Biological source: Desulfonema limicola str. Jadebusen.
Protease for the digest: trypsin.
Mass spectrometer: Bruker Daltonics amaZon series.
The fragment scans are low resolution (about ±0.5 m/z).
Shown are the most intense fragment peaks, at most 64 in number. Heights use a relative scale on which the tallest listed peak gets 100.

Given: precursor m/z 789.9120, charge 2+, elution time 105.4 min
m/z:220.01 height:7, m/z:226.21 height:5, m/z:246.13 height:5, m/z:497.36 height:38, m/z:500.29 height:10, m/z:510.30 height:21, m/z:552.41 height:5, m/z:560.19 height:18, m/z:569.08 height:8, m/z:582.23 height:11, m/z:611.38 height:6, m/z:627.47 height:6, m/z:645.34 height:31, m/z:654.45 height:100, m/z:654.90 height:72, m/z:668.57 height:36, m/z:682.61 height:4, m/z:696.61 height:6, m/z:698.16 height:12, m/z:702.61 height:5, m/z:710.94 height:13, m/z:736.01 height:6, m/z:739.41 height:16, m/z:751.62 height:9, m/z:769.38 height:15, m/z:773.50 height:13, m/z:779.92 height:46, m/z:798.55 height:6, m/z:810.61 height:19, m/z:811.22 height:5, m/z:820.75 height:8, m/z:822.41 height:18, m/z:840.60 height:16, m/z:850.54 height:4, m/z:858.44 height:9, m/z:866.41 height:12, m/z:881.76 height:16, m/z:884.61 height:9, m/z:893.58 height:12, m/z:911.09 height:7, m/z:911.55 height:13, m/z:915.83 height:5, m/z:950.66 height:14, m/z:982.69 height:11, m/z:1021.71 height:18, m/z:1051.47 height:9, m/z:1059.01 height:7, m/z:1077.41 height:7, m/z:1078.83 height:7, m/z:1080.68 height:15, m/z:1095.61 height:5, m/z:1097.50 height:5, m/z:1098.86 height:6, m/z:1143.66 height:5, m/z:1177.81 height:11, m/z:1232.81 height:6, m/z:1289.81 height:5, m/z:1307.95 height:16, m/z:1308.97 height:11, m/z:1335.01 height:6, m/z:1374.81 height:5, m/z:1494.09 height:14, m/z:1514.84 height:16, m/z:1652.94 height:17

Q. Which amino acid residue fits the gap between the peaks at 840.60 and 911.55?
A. The spacing comes out at 70.95. That corresponds to alanine (A), residue mass 71.04.

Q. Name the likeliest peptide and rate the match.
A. TGLPIDTAAAGTYTVK [0.99]

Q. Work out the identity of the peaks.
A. 246.13 is y2 +VK, 510.30 is y4 +YT, 611.38 is y5 +T, 668.57 is y6 +G, 739.41 is y7 +A, 810.61 is y8 +A, 881.76 is y9 +A, 982.69 is y10 +T, 1097.50 is y11 +D, 1307.95 is y13 +PI, 654.45 is y13²⁺, 710.94 is y14²⁺ +L, 769.38 is b8, 840.60 is b9 +A, 911.55 is b10 +A, 1232.81 is b13 +GTY, 1080.68 is y11-NH3, 1289.81 is y13-H2O, 751.62 is b8-H2O, 822.41 is b9-H2O, 893.58 is b10-H2O, 950.66 is b11-H2O, 1051.47 is b12-H2O, 1308.97 is y13 13C

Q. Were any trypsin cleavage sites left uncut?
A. No missed sites.

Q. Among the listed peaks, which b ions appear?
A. b8, b9, b10 and b13.

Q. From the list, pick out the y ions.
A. y2, y4, y5, y6, y7, y8, y9, y10, y11, y13 and y14.